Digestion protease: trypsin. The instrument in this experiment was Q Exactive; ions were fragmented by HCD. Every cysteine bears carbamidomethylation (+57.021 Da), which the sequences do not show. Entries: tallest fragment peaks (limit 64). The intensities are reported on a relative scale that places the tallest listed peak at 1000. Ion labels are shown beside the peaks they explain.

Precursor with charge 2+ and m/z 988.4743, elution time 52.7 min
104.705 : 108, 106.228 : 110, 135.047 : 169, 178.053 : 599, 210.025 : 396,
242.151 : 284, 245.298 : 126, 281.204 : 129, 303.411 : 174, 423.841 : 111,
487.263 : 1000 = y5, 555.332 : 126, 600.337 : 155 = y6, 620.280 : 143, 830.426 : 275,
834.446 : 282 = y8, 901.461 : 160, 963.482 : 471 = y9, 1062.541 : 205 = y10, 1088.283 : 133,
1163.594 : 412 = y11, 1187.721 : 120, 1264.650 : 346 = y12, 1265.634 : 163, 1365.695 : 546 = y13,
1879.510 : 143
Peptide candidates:
1) FAGGDYTTTVEAYIPASGR	probable
Modifications: none
Mass error: +0.9 ppm
Intensity explained: 50%
Cleavages seen: 8 of 18
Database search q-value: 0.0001
Precursor neutral mass: 1974.934 Da